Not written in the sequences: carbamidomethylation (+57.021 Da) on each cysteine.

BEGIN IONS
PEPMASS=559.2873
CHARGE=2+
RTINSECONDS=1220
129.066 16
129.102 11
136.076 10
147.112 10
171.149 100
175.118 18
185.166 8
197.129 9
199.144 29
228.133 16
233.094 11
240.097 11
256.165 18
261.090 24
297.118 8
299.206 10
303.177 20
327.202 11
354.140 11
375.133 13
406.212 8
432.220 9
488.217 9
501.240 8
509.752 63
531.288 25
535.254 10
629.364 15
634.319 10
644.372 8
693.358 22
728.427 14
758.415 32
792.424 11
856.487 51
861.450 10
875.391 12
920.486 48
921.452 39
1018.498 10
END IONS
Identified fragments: [(175.118, "y1 +R"), (303.177, "y2 +Q"), (432.220, "y3 +E"), (531.288, "y4 +V"), (644.372, "y5 +I"), (758.415, "y6 +N"), (921.452, "y7 +M[Dioxidation]"), (1018.498, "y8 +P"), (509.752, "y8++"), (197.129, "b2 +VP"), (501.240, "y8-NH3++"), (327.202, "NIV internal"), (375.133, "PM[Dioxidation]N internal"), (488.217, "PM[Dioxidation]NI internal")]
Shortlist:
* VPM[Dioxidation]NIVEQR (90%)
Modifications: dioxidation on M3; Molecular formula: C46H80N14O16S; Theoretical neutral mass: 1116.5597 Da; Share of listed intensity explained: 35%; Bonds covered: 8 of 8; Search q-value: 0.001; Measured neutral mass: 1116.560 Da; Stretches of unproven order: none

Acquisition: Digestion was done with trypsin. MS2 spectra: HCD, acquired on Q Exactive.